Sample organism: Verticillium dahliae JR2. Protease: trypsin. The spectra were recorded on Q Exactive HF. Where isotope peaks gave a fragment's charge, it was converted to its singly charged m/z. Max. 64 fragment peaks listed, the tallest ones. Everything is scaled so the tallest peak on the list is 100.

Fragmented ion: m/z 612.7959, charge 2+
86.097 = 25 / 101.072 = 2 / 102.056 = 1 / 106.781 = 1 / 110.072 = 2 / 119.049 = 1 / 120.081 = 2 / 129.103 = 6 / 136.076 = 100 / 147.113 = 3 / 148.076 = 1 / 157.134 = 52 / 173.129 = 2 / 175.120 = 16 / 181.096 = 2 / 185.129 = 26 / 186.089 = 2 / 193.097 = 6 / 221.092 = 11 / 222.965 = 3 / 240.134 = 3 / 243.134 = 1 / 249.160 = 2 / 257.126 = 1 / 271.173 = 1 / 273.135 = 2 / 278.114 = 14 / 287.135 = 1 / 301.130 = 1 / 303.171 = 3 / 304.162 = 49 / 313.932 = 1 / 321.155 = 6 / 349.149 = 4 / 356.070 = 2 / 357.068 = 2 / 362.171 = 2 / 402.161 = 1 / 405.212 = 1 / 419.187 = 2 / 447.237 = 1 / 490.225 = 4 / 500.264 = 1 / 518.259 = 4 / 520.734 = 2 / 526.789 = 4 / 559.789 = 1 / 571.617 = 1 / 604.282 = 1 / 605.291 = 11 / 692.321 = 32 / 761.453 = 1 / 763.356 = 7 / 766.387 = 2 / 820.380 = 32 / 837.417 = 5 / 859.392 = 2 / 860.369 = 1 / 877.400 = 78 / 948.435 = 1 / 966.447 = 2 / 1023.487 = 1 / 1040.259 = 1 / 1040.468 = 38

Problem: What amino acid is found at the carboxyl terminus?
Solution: Arginine, symbol R.

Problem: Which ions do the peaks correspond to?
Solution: 86.097 imm L/I | 102.056 imm E | 136.076 imm Y | 157.134 a(2)+ | 175.120 y(1)+ | 185.129 b(2)+ | 186.089 int(GGA) | 193.097 int(YG-CO) | 221.092 int(YG) | 278.114 int(YGG) | 287.135 y(2)-NH3+ | 304.162 y(2)+ | 349.149 int(YGGA) | 402.161 y(3)-NH3+ | 405.212 b(4)+ | 419.187 y(3)+ | 518.259 y(4)+ | 520.734 y(10)++ | 604.282 precursor-NH3++ | 605.291 y(5)+ | 692.321 y(6)+ | 763.356 y(7)+ | 820.380 y(8)+ | 859.392 y(9)-H2O+ | 860.369 y(9)-NH3+ | 877.400 y(9)+ | 1040.468 y(10)+

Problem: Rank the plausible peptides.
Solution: ALYGGASSVDER
Chance of being right: 99%
Other candidates: none

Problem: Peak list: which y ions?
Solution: y1, y2, y3, y4, y5, y6, y7, y8, y9 and y10.

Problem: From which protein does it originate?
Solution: CTP synthase (BJF96_g10415, A0A2J8DRB2), residues 472 to 483.